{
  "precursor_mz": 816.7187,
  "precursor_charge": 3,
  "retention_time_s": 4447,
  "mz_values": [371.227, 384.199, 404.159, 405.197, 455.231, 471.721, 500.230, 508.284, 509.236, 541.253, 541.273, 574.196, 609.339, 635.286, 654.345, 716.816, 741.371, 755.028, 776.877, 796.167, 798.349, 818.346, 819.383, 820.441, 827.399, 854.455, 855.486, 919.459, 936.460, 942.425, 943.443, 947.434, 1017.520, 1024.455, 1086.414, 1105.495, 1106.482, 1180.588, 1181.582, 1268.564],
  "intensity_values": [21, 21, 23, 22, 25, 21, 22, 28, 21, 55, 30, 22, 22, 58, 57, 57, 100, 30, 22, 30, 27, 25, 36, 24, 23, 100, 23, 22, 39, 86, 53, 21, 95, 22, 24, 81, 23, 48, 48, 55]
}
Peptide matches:
1) HSLGITSMDYYYYLSLSGSYK (0.99)
Modifications: none
Calculated mass: 2447.1355 Da
Species: Homo sapiens
Order taken from the database: H1-I5, S7-M8, S17-K21
Fragment ions:
m/z 741.37: y7
m/z 854.46: y8
m/z 1017.52: y9
m/z 942.43: b9
m/z 1105.50: b10
m/z 654.35: y6
m/z 541.25: y5
m/z 1268.56: b11
m/z 1181.58: y10 iso1
m/z 1180.59: y10
m/z 508.28: b5
m/z 827.40: b8
m/z 405.20: b8-H2O++
m/z 609.34: b6
m/z 371.23: internal SLGI
m/z 471.72: b9++

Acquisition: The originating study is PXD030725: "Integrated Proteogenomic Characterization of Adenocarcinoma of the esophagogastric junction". The sample analysed here came from Homo sapiens. Experimental condition: material: esophagogastric junction tissue. Digestion of the proteins employed trypsin. Which instrument? autoflex.